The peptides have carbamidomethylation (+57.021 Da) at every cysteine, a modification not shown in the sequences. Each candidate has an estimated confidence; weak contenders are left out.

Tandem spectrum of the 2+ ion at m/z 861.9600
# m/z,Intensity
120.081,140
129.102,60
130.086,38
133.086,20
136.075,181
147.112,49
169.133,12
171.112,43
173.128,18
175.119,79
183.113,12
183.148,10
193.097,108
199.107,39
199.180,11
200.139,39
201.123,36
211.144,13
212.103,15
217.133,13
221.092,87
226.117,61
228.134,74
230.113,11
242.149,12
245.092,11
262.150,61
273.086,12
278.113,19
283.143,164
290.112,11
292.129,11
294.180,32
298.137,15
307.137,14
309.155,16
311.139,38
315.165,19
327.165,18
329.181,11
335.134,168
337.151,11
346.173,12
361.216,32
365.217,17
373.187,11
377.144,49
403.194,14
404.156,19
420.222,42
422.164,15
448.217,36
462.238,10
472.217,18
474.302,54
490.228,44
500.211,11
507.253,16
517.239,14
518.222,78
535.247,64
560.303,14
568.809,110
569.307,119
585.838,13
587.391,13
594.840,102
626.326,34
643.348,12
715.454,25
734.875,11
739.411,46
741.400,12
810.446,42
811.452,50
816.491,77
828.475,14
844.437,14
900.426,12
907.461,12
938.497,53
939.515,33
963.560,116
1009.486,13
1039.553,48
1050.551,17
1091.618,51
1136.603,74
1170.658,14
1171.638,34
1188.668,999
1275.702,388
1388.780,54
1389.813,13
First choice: GYNLSPQFTQLLVSR [confident]
Error: -2.7 ppm
Source protein: Peflin (PEF1, Q9UBV8)
Order not fixed by the main ion series: G1-Y2, T9-Q10
Assigned peaks: {"y10": 1188.668, "y11": 1275.702, "imm. Y": 136.075, "b3": 335.134, "imm. F": 120.081, "y8": 963.560, "a2": 193.097, "y10^2": 594.840, "b2": 221.092, "y1": 175.119, "b5-NH3": 518.222, "y7": 816.491, "NL internal": 228.134, "b5": 535.247, "y2": 262.150, "PQ internal": 226.117, "y4": 474.302, "y12": 1388.780, "y9": 1091.618, "a4": 420.222, "NL-CO internal": 200.139, "b4": 448.217, "LS internal": 201.123, "y10-NH3": 1171.638, "y3": 361.216, "YN internal": 278.113, "NLS internal": 315.165, "LS-CO internal": 173.128, "a5": 507.253, "TQ-H2O internal": 212.103, "y10-H2O": 1170.658, "b5-H2O": 517.239, "a3": 307.137, "y10-H2O^2": 585.838, "y5": 587.391, "LS-H2O internal": 183.113, "QL internal": 242.149, "PQF internal": 373.187, "TQ internal": 230.113}

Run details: Taxon: Homo sapiens. The sample: run type: fraction series; strain: HEK293; material: cells; dose: 1 mg peptide; fraction: 06. MS/MS fragmentation: HCD.